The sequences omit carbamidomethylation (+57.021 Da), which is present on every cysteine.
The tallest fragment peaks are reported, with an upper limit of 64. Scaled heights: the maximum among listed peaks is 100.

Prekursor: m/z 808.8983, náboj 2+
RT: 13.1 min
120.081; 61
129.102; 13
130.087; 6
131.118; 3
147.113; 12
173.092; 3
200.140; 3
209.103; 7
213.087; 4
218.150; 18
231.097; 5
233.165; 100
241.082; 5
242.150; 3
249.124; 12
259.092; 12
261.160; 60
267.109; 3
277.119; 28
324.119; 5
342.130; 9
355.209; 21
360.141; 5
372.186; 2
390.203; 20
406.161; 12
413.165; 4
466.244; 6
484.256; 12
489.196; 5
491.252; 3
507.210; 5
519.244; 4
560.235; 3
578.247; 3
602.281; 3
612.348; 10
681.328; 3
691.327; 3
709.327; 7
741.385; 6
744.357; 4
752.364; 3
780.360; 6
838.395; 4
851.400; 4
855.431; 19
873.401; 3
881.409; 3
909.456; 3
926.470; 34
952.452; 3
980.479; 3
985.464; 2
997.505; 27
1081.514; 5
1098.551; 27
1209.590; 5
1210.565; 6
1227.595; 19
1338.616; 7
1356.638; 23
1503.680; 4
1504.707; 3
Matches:
  IFEETAANEKEHAK: 0.99
Modifications: none
Monoisotopic mass: 1615.7842 Da
Mass error: -1.3 ppm
Share of listed intensity explained: 90%
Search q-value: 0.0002
Interpreted peaks:
m/z 120.08: immonium F
m/z 129.10: y1-H2O
m/z 130.09: y1-NH3
m/z 147.11: y1
m/z 173.09: int(TA)
m/z 200.14: y2-H2O
m/z 209.10: int(HA)
m/z 213.09: int(ET-H2O)
m/z 218.15: y2
m/z 231.10: int(ET)
m/z 233.17: a2
m/z 241.08: int(EE-H2O)
m/z 249.12: int(FE-CO)
m/z 259.09: int(EE)
m/z 261.16: b2
m/z 267.11: int(EH)
m/z 277.12: int(FE)
m/z 342.13: int(EET-H2O)
m/z 355.21: y3
m/z 360.14: int(EET)
m/z 372.19: b3-H2O
m/z 390.20: b3
m/z 406.16: int(FEE)
m/z 466.24: y4-H2O
m/z 484.26: y4
m/z 491.25: a4
m/z 507.21: int(FEET)
m/z 519.24: b4
m/z 602.28: b5-H2O
m/z 612.35: y5
m/z 691.33: b6
m/z 741.39: y6
m/z 744.36: b7-H2O
m/z 752.36: y13++
m/z 838.40: y7-NH3
m/z 855.43: y7
m/z 926.47: y8
m/z 980.48: y9-NH3
m/z 997.51: y9
m/z 1098.55: y10
m/z 1209.59: y11-H2O
m/z 1210.57: y11-NH3
m/z 1227.60: y11
m/z 1338.62: y12-H2O
m/z 1356.64: y12

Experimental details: The proteins were cleaved with trypsin. Instrument: Q Exactive HF (fragmentation by HCD).